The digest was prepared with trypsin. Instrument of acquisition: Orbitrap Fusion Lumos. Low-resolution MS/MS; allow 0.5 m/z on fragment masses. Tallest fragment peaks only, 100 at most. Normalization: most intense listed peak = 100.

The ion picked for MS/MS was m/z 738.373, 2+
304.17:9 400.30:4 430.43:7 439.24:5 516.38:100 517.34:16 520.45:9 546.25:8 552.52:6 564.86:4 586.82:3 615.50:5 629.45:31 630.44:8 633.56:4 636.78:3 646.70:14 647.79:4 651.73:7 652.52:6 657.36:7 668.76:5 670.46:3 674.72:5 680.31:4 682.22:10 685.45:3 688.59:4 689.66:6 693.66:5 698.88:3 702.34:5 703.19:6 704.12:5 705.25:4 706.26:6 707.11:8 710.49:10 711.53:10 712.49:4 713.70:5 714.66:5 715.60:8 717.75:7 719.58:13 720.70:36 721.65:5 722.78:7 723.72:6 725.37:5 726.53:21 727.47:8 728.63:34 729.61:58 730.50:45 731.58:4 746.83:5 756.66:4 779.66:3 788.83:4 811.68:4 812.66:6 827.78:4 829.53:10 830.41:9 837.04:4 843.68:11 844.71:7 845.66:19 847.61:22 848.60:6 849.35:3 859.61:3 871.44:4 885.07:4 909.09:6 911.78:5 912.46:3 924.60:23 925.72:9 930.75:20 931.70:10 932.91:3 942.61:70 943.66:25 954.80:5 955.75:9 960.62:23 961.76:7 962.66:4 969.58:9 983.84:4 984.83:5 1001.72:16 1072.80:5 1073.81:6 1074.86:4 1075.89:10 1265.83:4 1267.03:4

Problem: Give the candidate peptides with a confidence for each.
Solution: SSSAAAASLTIPDER
Reliability: near certain, 99%
Alternative assignments: none close

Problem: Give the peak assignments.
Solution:
y2 304.17
y4 516.38
y4 isotope 517.34
b8-H2O 615.50
y5 629.45
y5 isotope 630.44
b8 633.56
parent-H2O++ 729.61
b10-H2O 829.53
y7 843.68
y7 isotope 844.71
b10 847.61
b10 isotope 848.60
y8 930.75
y8 isotope 931.70
b11-H2O 942.61
b11-H2O isotope 943.66
b11 960.62
b11 isotope 961.76
y9 1001.72
y10 1072.80

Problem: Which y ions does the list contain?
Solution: y2, y4, y5, y7, y8, y9 and y10.

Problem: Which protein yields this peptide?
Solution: mitochondrial processing peptidase (SELMODRAFT_158279, D8SU22), residues 21 to 35; it is shared, with other genes numbering 1.

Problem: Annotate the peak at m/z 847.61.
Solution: The signal at m/z 847.61 is annotated b10: the first 10 residues (SSSAAAASLT), charge 1+.